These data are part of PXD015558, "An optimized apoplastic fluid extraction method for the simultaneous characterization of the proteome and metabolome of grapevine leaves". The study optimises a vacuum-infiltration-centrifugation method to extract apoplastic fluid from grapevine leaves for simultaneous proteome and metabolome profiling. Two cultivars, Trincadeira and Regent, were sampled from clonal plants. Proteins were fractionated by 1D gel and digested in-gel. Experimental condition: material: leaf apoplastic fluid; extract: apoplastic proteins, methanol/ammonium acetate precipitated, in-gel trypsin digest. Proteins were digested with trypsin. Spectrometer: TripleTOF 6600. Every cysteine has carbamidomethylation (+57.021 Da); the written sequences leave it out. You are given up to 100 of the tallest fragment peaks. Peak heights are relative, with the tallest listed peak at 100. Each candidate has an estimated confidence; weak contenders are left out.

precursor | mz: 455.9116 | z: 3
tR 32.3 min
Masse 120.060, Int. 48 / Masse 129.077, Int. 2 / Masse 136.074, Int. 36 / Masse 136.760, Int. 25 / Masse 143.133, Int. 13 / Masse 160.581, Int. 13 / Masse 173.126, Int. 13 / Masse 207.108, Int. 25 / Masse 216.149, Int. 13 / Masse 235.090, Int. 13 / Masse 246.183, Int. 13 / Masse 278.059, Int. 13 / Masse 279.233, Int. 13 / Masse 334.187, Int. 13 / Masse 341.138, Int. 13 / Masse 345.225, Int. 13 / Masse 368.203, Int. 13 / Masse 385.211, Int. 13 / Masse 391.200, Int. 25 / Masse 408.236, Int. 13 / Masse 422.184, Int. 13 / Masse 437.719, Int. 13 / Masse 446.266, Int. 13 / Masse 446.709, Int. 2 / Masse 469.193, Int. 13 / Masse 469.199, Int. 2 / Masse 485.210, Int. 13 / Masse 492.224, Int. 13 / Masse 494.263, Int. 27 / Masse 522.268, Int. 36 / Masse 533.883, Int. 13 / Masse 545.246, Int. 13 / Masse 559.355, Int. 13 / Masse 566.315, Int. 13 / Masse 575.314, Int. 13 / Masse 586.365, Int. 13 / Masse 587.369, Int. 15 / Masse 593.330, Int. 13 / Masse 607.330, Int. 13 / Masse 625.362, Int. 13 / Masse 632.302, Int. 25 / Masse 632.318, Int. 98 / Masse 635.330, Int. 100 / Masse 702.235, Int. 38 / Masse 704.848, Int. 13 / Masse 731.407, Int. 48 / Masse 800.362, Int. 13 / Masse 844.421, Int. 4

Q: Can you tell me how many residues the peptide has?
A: Length: 12 residues.

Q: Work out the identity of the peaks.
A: 246.183 [y2 +VK], 173.126 [y3++ +V], 632.318 [y6 +DDG], 731.407 [y7 +V], 391.200 [b3 +RYA], 522.268 [b4 +M], 635.330 [b5 +L], 607.330 [a5], 136.074 [imm(Y)]

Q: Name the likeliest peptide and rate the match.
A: RYAMLVDDGVVK, 0.98

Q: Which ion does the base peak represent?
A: m/z 635.330 is due to b5, that is, the first 5 residues (RYAML), charge 1+.

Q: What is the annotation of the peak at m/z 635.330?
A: The signal at m/z 635.330 is annotated b5: the first 5 residues (RYAML), charge 1+.

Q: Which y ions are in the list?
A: y2, y3, y6 and y7.